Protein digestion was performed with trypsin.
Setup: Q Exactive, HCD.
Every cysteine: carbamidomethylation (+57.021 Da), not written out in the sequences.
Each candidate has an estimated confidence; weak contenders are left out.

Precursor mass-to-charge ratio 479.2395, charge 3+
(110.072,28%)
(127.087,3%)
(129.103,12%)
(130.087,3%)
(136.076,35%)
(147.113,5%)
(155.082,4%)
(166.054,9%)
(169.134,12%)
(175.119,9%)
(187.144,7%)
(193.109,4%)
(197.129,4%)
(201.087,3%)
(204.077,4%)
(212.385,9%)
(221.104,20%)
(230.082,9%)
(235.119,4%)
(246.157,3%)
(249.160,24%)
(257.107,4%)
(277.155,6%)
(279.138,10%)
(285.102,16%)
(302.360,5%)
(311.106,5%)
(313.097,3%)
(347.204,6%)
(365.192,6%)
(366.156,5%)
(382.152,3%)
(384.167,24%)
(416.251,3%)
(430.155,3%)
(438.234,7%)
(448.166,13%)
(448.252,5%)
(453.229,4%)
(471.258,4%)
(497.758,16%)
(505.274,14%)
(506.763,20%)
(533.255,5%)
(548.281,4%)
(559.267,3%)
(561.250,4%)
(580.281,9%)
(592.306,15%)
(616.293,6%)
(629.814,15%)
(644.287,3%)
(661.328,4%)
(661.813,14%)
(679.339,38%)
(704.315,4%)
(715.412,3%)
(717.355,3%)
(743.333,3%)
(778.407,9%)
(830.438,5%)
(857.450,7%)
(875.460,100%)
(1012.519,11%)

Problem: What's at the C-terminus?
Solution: Arginine, i.e. R.

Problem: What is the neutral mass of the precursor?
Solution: The expression (m/z − 1.00728) × 3 evaluates to 1434.697 Da.

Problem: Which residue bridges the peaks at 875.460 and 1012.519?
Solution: It works out to 137.059, which fits histidine (H) (residue mass 137.059).

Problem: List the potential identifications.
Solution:
1. IYM(ox)HPVSSGTTAR - secure

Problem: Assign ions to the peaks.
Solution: y1 = 175.12, y2 = 246.16, y3 = 347.20, y4 = 448.25, y5 = 505.27, y6 = 592.31, y7 = 679.34, y8 = 778.41, y9 = 875.46, y9(2+) = 438.23, y10 = 1012.52, y10(2+) = 506.76, y11(2+) = 580.28, y12(2+) = 661.81, b2 = 277.16, b4 = 561.25, y7-H2O = 661.33, y9-H2O = 857.45, y10-H2O(2+) = 497.76, y11-CH4SO(2+) = 548.28, y12-CH4SO(2+) = 629.81, a2 = 249.16, a4 = 533.26, internal-PV-CO = 169.13, internal-PV = 197.13, internal-HP = 235.12, internal-M(ox)H-CO = 257.11, internal-M(ox)H = 285.10, internal-YM(ox) = 311.11, internal-M(ox)HP = 382.15, internal-YM(ox)H = 448.17, immonium H = 110.07, immonium Y = 136.08

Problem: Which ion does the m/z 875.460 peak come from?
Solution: m/z 875.460 is y9: the last 9 residues (PVSSGTTAR), charge 1+.

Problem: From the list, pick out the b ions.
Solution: b2 and b4.

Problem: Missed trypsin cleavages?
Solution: Missed cleavages: none.